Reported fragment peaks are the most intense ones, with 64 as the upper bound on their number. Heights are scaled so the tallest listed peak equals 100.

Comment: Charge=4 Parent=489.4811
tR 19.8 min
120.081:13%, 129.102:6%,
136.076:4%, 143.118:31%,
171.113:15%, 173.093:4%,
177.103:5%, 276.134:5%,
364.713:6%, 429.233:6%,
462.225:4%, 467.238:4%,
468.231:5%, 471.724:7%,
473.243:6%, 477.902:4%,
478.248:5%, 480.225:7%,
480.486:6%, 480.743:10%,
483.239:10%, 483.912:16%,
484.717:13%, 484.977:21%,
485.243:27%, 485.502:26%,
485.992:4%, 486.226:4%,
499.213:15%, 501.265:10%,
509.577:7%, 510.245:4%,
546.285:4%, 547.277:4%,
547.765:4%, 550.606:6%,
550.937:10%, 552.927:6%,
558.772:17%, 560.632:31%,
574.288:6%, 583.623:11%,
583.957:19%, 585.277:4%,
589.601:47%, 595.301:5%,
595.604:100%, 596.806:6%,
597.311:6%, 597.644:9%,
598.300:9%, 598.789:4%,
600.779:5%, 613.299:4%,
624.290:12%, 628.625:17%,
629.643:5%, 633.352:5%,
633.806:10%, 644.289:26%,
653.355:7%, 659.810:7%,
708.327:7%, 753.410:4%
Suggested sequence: AVEEHAAMDGSEGVPGSRR
Confidence in the match: 0.99
Elemental formula: C78H127N27O30S
Monoisotopic mass: 1953.8963 Da
Precursor error: -0.5 ppm
Matched intensity: 36%
Identified fragments: [(143.118, "a2"), (171.113, "b2"), (364.713, "y7++"), (429.233, "y8++"), (471.724, "y18++++"), (484.977, "precursor-H2O++++"), (501.265, "y10++"), (509.577, "y15+++"), (558.772, "y11++"), (595.604, "y17+++"), (624.290, "y12++"), (628.625, "y18+++"), (659.810, "y13++"), (708.327, "b7")]

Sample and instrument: Experimental condition: run type: standard. Note that fragmentation was by HCD. The peptides are synthetic standards.